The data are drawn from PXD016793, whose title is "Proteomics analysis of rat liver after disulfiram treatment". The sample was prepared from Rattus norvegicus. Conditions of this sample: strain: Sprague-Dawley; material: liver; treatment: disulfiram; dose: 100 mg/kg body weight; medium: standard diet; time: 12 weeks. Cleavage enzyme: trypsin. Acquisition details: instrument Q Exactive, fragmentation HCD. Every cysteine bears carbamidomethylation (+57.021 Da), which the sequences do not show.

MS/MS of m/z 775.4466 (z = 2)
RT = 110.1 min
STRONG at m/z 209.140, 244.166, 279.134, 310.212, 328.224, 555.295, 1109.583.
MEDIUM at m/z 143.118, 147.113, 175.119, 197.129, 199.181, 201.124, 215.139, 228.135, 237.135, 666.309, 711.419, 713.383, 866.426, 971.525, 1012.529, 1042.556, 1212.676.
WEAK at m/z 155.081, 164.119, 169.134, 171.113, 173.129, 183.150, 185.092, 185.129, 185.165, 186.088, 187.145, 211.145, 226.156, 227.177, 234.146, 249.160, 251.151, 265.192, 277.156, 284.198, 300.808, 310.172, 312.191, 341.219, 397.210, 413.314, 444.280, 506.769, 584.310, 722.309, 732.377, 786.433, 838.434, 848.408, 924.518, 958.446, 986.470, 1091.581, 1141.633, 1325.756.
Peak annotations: 147.113 y1, 155.081 int(PG), 173.129 int(TV-CO), 183.150 int(LP-CO), 187.145 a2, 197.129 b2-H2O, 199.181 int(LL-CO), 201.124 int(TV), 211.145 int(LP), 215.139 b2, 226.156 y2-H2O, 227.177 int(LL), 244.166 y2, 310.212 b3-H2O, 328.224 b3, 397.210 int(PPTT), 444.280 y4, 506.769 y10^2, 555.295 y11^2, 713.383 y7, 1012.529 y10, 1091.581 y11-H2O, 1109.583 y11
Putative peptide: LTLLPPTTPGDTVPK
Confidence in the match: 99%
Mods: none
Theoretical neutral mass: 1548.8763 Da
Precursor mass error: +1.5 ppm
Matched intensity: 53%
Bonds covered: 8 of 14
Protein match: Mannosyl-oligosaccharide glucosidase (Mogs, O88941)
Location: 241-255
Organism: Rattus norvegicus
Order not shown by the fragments: L1-T2, P6-T8, P9-D11, T12-V13